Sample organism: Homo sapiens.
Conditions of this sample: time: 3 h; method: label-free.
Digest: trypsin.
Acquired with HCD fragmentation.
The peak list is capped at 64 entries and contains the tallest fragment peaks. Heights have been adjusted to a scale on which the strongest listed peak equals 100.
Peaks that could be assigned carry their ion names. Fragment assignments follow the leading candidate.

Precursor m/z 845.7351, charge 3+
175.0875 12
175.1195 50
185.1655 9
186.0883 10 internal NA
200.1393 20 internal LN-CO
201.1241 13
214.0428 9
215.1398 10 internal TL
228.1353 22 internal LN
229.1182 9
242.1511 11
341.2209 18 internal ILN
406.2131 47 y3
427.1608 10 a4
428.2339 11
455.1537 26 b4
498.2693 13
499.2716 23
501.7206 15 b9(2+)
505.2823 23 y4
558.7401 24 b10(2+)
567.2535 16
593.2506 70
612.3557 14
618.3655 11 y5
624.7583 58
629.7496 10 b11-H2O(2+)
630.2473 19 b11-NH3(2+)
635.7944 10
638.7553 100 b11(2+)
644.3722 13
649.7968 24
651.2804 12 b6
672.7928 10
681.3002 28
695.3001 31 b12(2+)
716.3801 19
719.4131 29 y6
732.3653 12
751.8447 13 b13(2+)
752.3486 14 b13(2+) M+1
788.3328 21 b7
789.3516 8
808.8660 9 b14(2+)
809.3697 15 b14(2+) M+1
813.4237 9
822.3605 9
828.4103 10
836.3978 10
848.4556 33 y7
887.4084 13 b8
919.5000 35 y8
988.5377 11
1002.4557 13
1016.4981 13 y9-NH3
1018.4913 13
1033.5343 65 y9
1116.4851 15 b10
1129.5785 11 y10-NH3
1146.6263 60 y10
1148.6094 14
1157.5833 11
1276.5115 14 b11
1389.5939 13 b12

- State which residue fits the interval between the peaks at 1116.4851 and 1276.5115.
  A residue mass of 160.0306, that of cysteine (C) with carbamidomethylation, matches the observed gap of 160.0264.

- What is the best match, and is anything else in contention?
  DDSHPVHVDNC(cam)ILNAETLVC(cam)VK
ID confidence: 0.99

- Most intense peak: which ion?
  The signal at m/z 638.7553 is annotated b11(2+): the first 11 residues (DDSHPVHVDNC), charge 2+.